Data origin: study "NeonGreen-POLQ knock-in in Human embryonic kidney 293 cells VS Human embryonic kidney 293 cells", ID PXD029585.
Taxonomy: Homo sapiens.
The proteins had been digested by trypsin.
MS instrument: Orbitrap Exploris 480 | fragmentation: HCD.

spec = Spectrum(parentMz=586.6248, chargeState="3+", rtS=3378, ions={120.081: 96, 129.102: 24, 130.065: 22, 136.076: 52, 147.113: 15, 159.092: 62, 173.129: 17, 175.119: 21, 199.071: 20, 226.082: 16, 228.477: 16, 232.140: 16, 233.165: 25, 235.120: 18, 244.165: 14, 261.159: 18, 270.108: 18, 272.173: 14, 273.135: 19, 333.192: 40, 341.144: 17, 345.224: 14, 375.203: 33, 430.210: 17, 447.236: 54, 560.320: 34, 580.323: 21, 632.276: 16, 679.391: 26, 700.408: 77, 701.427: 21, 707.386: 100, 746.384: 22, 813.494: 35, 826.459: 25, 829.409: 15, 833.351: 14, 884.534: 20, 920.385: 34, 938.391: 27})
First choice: ENPHATSNSIFINWK, 99%
PTMs: none | Molecular formula: C79H116N22O24 | Calculated monoisotopic mass: 1756.8533 Da | Precursor error: -0.4 ppm | Share of listed intensity explained: 57% | Bonds covered: 7 of 14 | From protein: Testis-expressed protein 10 (TEX10, Q9NXF1) | Location: 256-270 | Measured neutral mass: 1756.853 Da | Order taken from the database: E1-P3, H4-S9
Peak annotations:
- 147.11: y1+
- 333.19: y2+
- 447.24: y3+
- 560.32: y4+
- 707.39: y5+
- 341.14: b3+
- 938.39: b9+
- 129.10: y1-H2O+
- 430.21: y3-NH3+
- 226.08: b2-H2O+
- 632.28: b6-H2O+
- 833.35: b8-H2O+
- 920.39: b9-H2O+
- 233.17: internal IF-CO
- 235.12: internal PH
- 261.16: internal IF
- 375.20: internal FIN
- 120.08: imm F
- 159.09: imm W
Probable co-eluting peptide: ESAAINQILGR [z=2] - y1+ 175.12, y2+ 232.14, y3+ 345.22, y6+ 700.41, y7+ 813.49, y8+ 884.53